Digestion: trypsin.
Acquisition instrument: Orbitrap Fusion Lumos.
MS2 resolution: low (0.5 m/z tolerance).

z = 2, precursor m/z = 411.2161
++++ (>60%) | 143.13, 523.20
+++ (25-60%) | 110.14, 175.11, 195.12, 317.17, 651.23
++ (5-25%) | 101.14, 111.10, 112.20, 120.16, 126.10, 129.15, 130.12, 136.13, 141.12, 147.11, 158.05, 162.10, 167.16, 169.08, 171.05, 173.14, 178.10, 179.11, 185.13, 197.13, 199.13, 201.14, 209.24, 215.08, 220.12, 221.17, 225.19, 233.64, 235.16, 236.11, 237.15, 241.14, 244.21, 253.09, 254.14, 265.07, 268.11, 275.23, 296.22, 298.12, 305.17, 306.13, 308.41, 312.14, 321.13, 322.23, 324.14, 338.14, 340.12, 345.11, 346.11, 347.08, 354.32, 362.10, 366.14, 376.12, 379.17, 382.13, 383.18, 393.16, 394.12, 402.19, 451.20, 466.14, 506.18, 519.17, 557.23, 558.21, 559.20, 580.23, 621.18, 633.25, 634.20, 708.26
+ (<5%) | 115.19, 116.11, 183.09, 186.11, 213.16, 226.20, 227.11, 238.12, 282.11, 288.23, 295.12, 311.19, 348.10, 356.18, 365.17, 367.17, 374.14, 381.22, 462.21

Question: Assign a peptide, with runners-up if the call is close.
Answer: GIQGSGFR
Confidence in the match: 99%

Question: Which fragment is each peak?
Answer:
mz,ion
120.16,F immonium
143.13,a2
158.05,y1-NH3
171.05,b2
175.11,y1
282.11,b3-NH3
322.23,y2
338.14,b4-H2O
356.18,b4
362.10,y3-NH3
379.17,y3
402.19,p-H2O++
466.14,y4
506.18,y5-NH3
523.20,y5
633.25,y6-H2O
634.20,y6-NH3
651.23,y6

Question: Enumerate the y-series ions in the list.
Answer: y1, y2, y3, y4, y5 and y6.

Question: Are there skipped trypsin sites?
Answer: None were missed.

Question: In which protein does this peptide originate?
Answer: Virion structural protein (SPN3US_0144, G5DEN7), residues 57 to 64.